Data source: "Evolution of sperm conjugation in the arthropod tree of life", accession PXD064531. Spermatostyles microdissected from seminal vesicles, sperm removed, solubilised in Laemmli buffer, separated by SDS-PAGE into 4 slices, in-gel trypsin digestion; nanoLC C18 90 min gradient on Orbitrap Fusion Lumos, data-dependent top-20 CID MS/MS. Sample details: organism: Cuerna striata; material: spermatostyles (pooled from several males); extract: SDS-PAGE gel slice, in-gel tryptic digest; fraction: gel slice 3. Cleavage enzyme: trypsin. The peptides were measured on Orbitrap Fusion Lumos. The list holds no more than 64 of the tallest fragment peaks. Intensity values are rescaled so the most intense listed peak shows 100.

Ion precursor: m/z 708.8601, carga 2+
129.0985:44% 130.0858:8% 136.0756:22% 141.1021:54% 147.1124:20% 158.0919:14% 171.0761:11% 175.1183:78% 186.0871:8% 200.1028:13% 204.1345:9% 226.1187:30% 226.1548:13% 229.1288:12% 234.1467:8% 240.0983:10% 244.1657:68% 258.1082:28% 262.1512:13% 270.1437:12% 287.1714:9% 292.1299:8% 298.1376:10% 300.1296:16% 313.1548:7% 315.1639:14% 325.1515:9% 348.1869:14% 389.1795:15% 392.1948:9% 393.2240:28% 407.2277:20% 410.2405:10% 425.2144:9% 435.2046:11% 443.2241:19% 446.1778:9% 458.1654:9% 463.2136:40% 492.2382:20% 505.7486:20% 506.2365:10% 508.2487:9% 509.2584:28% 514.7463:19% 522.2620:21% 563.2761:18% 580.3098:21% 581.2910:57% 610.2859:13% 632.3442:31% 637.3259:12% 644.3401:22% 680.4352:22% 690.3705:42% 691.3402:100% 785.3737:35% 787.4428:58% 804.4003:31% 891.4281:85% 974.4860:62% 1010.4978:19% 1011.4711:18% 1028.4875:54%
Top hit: KE(+57.02)QPTGSPQYPK
ID confidence: 55%
Not ruled out: K(+57.02)EQPTGSPQYPK, probability 20%
Positional isomers that this scan does not fully resolve.
Measured neutral mass: 1415.706 Da
Fragment ions (first sequence): 130.09 -> y1-NH3 | 136.08 -> imm Y | 147.11 -> y1 | 226.15 -> y2-H2O | 244.17 -> y2 | 287.17 -> a2 | 298.14 -> b2-NH3 | 315.16 -> b2 | 389.18 -> internal-PQY | 407.23 -> y3 | 425.21 -> b3-H2O | 443.22 -> b3 | 505.75 -> b9(2+) | 522.26 -> b4-H2O | 632.34 -> y5 | 785.37 -> b7 | 974.49 -> y9 | 1010.50 -> b9